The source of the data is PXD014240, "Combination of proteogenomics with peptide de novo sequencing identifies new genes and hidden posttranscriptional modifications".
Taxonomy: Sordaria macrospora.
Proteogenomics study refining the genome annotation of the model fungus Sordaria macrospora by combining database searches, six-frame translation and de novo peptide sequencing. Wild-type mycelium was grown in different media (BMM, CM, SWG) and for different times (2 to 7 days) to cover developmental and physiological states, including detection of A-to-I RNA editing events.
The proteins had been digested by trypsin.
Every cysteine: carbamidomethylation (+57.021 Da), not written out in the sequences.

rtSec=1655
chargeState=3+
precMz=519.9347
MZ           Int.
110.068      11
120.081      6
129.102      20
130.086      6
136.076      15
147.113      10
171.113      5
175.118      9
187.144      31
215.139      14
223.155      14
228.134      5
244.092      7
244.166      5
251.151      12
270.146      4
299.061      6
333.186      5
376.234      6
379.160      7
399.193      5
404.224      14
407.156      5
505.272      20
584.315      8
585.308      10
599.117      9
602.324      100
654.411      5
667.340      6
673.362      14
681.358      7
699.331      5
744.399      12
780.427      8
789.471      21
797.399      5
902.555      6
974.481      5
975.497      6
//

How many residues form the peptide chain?
A total of 16 residues.

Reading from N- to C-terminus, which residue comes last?
That is arginine (R).

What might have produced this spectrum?
#1 TLSNPATEAAPTAASR [very strong]

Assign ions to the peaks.
175.118 = y1, 333.186 = y3, 404.224 = y4, 505.272 = y5, 602.324 = y6, 673.362 = y7, 744.399 = y8, 974.481 = y10, 215.139 = b2, 667.340 = b7-H2O, 187.144 = a2, 270.146 = int. PAT

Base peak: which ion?
The annotation at m/z 602.324 is y6, which stands for the last 6 residues (PTAASR), charge 1+.